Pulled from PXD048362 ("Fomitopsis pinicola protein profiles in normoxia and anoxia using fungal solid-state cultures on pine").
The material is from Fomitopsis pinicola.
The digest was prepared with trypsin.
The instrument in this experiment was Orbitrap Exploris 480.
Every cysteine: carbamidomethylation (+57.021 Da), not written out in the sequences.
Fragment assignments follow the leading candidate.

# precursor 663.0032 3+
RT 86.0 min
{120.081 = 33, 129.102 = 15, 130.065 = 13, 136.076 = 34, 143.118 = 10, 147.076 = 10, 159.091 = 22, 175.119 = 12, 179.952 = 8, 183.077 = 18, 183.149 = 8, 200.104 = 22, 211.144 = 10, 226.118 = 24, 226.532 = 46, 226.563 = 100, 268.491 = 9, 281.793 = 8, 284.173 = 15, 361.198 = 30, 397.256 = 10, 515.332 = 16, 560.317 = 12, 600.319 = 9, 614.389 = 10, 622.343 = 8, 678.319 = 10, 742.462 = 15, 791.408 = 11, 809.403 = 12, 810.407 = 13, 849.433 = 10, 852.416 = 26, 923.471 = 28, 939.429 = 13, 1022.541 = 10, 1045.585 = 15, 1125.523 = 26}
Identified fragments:
y2 +HK	284.173
y3 +L	397.256
y4 +Y	560.317
y6 +YE	852.416
y7 +A	923.471
y8 +V	1022.541
y1-H2O	129.102
y14-H2O^2	849.433
a2	147.076
imm. F	120.081
imm. Y	136.076
Proposed peptide: SSPQFGFTLVAYEYLHK
ID confidence: strong
Alternative assignments: none
Mods: none
Calculated mass: 1985.9887 Da
Precursor error: -0.5 ppm
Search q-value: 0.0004
Precursor neutral mass: 1985.988 Da
Order taken from the database: S1-L9, Y12-E13, H16-K17